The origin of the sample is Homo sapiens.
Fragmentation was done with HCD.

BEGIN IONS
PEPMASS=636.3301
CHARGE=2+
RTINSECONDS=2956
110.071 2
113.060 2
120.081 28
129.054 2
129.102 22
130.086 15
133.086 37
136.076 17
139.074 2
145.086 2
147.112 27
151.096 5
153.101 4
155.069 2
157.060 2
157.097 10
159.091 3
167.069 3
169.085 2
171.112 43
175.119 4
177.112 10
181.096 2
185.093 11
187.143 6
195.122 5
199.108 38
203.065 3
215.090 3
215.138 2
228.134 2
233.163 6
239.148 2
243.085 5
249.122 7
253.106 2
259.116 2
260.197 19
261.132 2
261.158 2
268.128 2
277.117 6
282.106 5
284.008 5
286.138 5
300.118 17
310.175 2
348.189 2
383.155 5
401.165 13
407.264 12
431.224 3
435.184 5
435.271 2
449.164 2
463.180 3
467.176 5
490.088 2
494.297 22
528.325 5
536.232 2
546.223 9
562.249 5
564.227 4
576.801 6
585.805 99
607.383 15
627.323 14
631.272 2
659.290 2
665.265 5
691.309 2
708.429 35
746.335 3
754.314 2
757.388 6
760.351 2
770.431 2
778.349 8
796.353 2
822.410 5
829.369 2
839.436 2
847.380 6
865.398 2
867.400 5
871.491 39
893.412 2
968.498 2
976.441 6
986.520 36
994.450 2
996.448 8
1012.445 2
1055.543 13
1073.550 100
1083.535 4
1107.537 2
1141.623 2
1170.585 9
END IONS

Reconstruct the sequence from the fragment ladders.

Precursor at m/z 636.3301 and 2+, hence neutral mass 1270.646 Da.

y ions: C-terminus first, starting mass water plus a proton (19.018):
y1 147.112: +128.094 = K
y2 260.197: +113.085 = L/I
y3 407.264: +147.067 = F
y4 494.297: +87.033 = S
y5 607.383: +113.086 = L/I
y6 708.429: +101.046 = T
y7 871.491: +163.062 = Y
y8 986.520: +115.029 = D
y9 1073.550: +87.030 = S
Delta mass, final y ion to intact peptide (MH+): 198.10 = a gap (could be P + T, in either order)

b ions, from the N-terminus, starting at a proton (1.007):
b2 199.108: +198.101 = a gap (could be P + T, in either order)
b3 286.138: +87.030 = S
b4 401.165: +115.027 = D
b5 564.227: +163.062 = Y
b 865.398: +301.171 = a stretch of undetermined residues
Beyond the last b ion, up to the whole peptide (MH+, less water): 388.24 = a stretch of undetermined residues

That gives <198.101>SDYTLSFLK; these steps do not settle the rest. Mass does not tell L from I, so L stands for either.

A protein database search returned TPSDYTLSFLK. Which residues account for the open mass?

198.101 Da is TP, whose residues add up to 198.100.
Total: 1270.645 Da calculated, 1270.646 Da from the precursor.

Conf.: high, 99%
Peak assignments: {"120.08": "immonium F", "129.10": "y1-H2O", "130.09": "y1-NH3", "136.08": "immonium Y", "147.11": "y1", "157.10": "int(PS-CO)", "171.11": "a2", "181.10": "b2-H2O", "185.09": "int(PS)", "187.14": "int(TL-CO)", "199.11": "b2", "203.07": "int(SD)", "215.14": "int(TL)", "233.16": "int(FL-CO)", "260.20": "y2", "261.16": "int(FL)", "268.13": "b3-H2O", "282.11": "int(PSD-H2O)", "286.14": "b3", "300.12": "int(PSD)", "348.19": "int(LSF)", "383.16": "b4-H2O", "401.17": "b4", "407.26": "y3", "463.18": "int(PSDY)", "467.18": "int(SDYT)", "494.30": "y4", "536.23": "a5", "546.22": "b5-H2O", "564.23": "b5", "576.80": "y10-H2O++", "585.81": "y10++", "607.38": "y5", "627.32": "precursor-H2O++", "708.43": "y6", "760.35": "b7-H2O", "847.38": "b8-H2O", "865.40": "b8", "871.49": "y7", "968.50": "y8-H2O", "986.52": "y8", "994.45": "b9-H2O", "1055.54": "y9-H2O", "1073.55": "y9", "1107.54": "b10-H2O"}